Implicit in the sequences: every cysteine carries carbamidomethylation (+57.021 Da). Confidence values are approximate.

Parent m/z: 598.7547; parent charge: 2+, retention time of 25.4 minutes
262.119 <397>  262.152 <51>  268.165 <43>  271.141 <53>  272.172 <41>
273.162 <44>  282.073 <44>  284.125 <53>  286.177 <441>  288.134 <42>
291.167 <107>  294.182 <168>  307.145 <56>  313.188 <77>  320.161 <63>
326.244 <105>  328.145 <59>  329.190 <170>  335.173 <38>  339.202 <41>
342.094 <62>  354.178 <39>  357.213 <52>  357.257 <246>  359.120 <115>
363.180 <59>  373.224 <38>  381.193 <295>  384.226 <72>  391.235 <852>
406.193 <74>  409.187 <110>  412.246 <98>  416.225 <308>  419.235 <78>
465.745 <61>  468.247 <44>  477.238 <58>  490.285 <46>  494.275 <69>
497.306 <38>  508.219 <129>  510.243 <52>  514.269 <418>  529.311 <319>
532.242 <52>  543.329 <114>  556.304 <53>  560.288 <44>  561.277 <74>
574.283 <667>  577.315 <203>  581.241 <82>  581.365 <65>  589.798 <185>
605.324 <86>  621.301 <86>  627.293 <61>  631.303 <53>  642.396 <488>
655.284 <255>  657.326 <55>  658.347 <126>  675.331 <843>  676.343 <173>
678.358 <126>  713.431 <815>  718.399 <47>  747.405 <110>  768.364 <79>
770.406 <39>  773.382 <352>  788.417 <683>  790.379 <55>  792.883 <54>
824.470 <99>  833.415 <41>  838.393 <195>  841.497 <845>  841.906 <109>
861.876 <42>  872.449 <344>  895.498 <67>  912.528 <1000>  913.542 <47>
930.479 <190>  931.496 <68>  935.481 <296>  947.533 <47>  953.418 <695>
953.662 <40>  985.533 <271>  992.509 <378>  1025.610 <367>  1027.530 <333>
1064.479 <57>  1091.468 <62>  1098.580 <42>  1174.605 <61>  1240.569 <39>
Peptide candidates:
- DQDCTWPFK 0.90
Chemical formula: C53H73N13O17S
Intensity explained: 14%
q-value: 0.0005
Source protein: Protein phosphatase 1 (pph1, Q1DAQ0)
Protein's organism: Myxococcus xanthus
Order taken from the database: D1-Q2, F8-K9
Interpreted peaks:
391.24  y3
953.42  y7
577.32  y4
838.39  y6
294.18  y2
678.36  y5
359.12  b3
342.09  b3-NH3
532.24  y8-H2O^2
560.29  y4-NH3
373.22  y3-H2O
Likely interfering peptide: GFGFITPADGSK, 2+, precursor 598.80. Ions: b3 262.12, y3 291.17, y4 406.19, b4 409.19, y6 574.28, y7 675.33, y8 788.42, y9 935.48, y10 992.51

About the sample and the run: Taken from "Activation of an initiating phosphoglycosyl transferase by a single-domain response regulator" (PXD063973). The sample analysed here came from Myxococcus xanthus DK 1622. The sample: strain: DK1622 background; material: cells. Enzymatic digestion was performed using trypsin. Tandem mass spectra were obtained on Orbitrap Exploris 480 by means of HCD fragmentation.